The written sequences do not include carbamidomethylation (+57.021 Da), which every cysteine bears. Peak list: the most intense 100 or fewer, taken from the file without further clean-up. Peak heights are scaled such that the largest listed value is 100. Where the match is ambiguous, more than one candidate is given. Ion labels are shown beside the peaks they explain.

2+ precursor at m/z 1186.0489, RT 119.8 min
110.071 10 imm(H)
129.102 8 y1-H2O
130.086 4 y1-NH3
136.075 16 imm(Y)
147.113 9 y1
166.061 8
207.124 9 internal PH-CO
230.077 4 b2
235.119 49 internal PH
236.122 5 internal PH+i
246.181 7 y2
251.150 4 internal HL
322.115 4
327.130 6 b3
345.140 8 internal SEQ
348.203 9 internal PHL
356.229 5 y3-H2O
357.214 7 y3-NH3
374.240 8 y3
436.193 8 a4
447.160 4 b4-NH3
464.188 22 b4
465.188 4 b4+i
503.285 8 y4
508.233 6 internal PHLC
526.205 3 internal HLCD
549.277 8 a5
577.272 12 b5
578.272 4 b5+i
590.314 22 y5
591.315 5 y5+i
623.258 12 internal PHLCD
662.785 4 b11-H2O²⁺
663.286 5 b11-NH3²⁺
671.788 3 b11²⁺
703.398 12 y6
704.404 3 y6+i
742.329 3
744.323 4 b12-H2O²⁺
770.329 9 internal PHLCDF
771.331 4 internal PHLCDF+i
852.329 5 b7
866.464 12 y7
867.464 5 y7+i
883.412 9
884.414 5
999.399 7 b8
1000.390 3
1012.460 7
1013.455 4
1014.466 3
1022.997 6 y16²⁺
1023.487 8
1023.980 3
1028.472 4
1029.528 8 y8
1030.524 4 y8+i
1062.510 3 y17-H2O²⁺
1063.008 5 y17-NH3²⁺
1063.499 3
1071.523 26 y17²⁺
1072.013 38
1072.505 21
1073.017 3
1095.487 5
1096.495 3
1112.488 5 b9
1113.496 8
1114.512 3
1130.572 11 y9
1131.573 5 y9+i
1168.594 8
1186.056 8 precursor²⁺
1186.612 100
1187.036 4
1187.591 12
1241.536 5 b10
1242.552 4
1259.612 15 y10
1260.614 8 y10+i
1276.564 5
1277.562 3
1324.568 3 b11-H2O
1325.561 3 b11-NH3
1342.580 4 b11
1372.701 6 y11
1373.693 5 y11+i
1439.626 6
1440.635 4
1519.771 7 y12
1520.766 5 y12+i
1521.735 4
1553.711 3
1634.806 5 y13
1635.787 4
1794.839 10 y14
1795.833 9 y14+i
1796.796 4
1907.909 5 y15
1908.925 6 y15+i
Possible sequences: {"NDPHLCDFIETYYLSEQVK": 0.99}
Elemental formula: C106H155N25O35S | Precursor error: -0.2 ppm | Bonds covered: 17 of 18 | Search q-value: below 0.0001 | Protein: Ferritin heavy chain (Fth1, P09528) | Protein positions: 126-144 | Taxon: Mus musculus | Measured neutral mass: 2370.083 Da | Residues whose order the peaks leave open: N1-D2

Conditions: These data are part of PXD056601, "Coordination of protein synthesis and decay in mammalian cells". The sample was taken from Mus musculus. Enzyme: trypsin. Spectra from Orbitrap Exploris 480, fragmentation method HCD.